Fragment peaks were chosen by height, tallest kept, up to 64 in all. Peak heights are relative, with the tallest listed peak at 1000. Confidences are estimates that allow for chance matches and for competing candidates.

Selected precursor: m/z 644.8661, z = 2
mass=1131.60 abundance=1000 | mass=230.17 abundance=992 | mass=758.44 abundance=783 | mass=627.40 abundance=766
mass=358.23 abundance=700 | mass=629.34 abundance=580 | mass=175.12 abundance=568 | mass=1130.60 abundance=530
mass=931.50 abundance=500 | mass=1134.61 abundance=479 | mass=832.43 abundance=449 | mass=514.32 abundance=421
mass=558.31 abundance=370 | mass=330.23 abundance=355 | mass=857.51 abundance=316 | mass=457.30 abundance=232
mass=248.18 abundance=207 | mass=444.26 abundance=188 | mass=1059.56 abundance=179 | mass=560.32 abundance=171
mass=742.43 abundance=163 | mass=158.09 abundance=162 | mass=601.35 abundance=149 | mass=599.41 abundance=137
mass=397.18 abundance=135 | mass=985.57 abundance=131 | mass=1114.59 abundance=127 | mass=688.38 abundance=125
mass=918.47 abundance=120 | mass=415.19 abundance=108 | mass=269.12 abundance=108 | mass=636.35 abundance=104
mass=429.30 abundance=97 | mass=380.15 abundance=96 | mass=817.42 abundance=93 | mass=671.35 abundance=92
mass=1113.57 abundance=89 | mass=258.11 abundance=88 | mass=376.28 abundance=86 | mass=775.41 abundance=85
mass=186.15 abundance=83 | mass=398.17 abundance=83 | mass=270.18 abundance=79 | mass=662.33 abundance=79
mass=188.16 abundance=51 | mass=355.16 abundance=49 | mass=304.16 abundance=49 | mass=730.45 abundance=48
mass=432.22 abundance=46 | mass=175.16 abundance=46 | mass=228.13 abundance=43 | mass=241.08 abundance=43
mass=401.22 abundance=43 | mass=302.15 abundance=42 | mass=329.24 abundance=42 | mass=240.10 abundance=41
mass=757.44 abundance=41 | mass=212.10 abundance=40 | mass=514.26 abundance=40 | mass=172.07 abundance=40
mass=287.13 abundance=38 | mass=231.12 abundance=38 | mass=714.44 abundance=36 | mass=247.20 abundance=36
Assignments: 175.12 y1 +R; 304.16 y2 +E; 432.22 y3 +Q; 662.33 y5 +MV; 775.41 y6 +L; 832.43 y7 +G; 931.50 y8 +V; 358.23 b1 +[+229.1629]-Q; 457.30 b2 +V; 514.32 b3 +G; 627.40 b4 +L; 758.44 b5 +M; 857.51 b6 +V; 985.57 b7 +Q; 158.09 y1-NH3; 287.13 y2-NH3; 415.19 y3-NH3; 514.26 y4-NH3; 330.23 a1; 429.30 a2; 599.41 a4; 730.45 a5; 636.35 p-NH3++; 228.13 int VQ; 231.12 int MV; 240.10 int QE-H2O; 258.11 int QE; 270.18 int VGL; 302.15 int GLM; 401.22 int VGLM; 230.17 tag ion
Best hit: [+229.1629]-QVGLMVQER (0.99)
Mods: a TMT 6/10/11-plex tag on the N-terminus
Chemical formula: C52[13C]4H98N15[15N]O16S
Mass error: +0.3 ppm
Share of listed intensity explained: 57%
Backbone bonds with an ion: 8 of 8
Protein: Alpha-aminoadipic semialdehyde dehydrogenase (ALDH7A1, P49419)
Protein positions: 281-289
Measured neutral mass: 1287.718 Da
Order taken from the database: none

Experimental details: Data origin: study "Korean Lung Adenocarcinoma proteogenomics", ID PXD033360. Source organism: Homo sapiens. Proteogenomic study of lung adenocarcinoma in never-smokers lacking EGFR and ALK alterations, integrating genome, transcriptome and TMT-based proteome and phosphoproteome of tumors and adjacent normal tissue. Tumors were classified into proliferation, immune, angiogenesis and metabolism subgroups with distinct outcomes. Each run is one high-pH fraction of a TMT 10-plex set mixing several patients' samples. Sample conditions: material: lung tissue; clinical group: never-smoker lung adenocarcinoma without EGFR or ALK alteration; extract: tryptic peptides, high-pH reversed-phase fraction, global proteome; fraction: 18. The peptides come from proteins digested with trypsin. Instrument = Q Exactive; fragmentation = HCD.